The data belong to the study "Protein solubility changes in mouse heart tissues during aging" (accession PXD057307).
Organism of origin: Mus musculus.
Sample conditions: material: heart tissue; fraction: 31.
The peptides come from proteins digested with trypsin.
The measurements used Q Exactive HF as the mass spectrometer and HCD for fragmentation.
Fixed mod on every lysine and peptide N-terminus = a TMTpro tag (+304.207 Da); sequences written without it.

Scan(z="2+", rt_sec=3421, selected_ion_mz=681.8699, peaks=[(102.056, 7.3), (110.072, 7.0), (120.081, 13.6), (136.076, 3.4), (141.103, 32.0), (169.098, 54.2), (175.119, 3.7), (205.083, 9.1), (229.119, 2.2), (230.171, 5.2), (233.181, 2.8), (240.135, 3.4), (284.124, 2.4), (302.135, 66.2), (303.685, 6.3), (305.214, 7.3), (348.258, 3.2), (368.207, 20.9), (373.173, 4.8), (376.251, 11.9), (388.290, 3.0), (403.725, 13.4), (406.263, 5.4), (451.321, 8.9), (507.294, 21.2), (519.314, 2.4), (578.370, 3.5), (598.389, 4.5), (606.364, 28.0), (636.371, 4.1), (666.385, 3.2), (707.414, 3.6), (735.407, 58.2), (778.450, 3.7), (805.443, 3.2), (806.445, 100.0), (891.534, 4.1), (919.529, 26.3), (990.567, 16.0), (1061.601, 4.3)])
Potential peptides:
1. AMVEALAAPAD, probability 0.99
Monoisotopic mass: 1361.7185 Da | Backbone bonds with an ion: 9 of 10 | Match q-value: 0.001 | Protein: Antigen peptide transporter 1 (Tap1, P21958) | Location: 714-724 | Species: Mus musculus | Observed mass: 1361.725 Da
What each peak is: 102.06 [imm(E)], 141.10 [internal AP-CO], 169.10 [internal AP], 205.08 [y2], 229.12 [internal VE], 240.14 [internal AAP], 284.12 [y3-H2O], 302.14 [y3], 305.21 [intact tag], 348.26 [a1], 373.17 [y4], 376.25 [b1], 507.29 [b2], 578.37 [a3], 606.36 [b3], 707.41 [a4], 735.41 [b4], 778.45 [a5], 806.45 [b5], 891.53 [a6], 919.53 [b6], 990.57 [b7], 1061.60 [b8]